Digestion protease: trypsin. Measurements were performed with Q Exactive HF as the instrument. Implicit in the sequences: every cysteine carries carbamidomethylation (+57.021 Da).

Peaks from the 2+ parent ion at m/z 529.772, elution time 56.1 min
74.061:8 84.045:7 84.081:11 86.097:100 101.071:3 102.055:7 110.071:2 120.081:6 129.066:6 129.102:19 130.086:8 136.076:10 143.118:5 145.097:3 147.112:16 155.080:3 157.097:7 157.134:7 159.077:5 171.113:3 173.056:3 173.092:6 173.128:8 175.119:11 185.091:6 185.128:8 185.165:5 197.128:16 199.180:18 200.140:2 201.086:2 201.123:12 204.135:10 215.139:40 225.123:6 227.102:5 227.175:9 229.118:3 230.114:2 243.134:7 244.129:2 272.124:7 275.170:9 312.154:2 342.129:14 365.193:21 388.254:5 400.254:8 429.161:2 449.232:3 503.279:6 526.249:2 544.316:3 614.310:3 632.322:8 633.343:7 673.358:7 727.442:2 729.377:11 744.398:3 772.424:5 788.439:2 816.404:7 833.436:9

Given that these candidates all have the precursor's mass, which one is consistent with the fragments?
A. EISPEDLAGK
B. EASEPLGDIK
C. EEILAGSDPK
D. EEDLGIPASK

The answer is A, EISPEDLAGK.

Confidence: very strong
Assignments:
86.097: immonium L/I
215.139: a2
365.193: y7++
129.102: y1-H2O
147.112: y1
342.129: int PED
201.123: int IS
84.081: immonium K-NH3
729.377: y7
204.135: y2
275.170: y3
130.086: y1-NH3
185.128: int LA
632.322: y6
173.128: int IS-CO
157.097: int SP-CO
102.055: a1
816.404: y8
243.134: b2
157.134: int LA-CO
84.045: immonium E-H2O
503.279: y5
185.091: int SP
225.123: b2-H2O
129.066: int AG
227.102: int PE
388.254: y4
101.071: int AG-CO
229.118: int DL
614.310: y6-H2O
312.154: b3-H2O
429.161: int SPED
526.249: int PEDLA